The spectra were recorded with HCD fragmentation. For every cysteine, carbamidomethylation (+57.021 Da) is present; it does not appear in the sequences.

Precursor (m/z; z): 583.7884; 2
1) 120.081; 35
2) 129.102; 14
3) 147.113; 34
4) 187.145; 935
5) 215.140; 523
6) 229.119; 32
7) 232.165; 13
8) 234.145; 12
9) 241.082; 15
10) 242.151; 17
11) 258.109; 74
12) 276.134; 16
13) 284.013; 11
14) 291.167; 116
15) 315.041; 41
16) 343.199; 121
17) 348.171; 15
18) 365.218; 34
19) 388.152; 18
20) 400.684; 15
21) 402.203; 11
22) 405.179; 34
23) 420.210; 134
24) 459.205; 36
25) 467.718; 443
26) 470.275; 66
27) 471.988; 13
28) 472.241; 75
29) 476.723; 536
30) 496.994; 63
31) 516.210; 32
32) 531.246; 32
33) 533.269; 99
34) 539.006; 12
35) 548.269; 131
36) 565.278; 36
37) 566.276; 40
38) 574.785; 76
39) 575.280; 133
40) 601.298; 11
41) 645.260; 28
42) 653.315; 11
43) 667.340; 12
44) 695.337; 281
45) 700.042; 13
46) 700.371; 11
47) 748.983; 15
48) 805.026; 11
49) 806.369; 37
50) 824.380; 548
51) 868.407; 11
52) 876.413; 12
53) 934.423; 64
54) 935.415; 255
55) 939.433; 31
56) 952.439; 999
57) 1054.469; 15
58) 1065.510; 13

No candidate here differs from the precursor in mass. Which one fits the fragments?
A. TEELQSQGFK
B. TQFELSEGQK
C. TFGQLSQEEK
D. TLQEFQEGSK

Answer: D
Matched b and y ions stand at 3 for A, 4 for B, 3 for C and 15 for D.

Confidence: almost certain, 99%
Fragment ions: {"952.439": "y8", "187.145": "a2", "824.380": "y7", "476.723": "y8^2", "215.140": "b2", "467.718": "y8-18^2", "695.337": "y6", "935.415": "y8-17", "420.210": "y4", "575.280": "p-17^2", "548.269": "y5", "343.199": "b3", "291.167": "y3", "533.269": "y9^2", "574.785": "p-18^2", "472.241": "b4", "258.109": "int QE", "934.423": "y8-18", "806.369": "y7-18", "120.081": "Imm-F", "147.113": "y1", "405.179": "int QEF", "531.246": "y5-17", "242.151": "int LQ", "276.134": "int FQ", "348.171": "y6^2", "129.102": "y1-18", "234.145": "y2", "876.413": "b7", "601.298": "b5-18", "402.203": "y4-18"}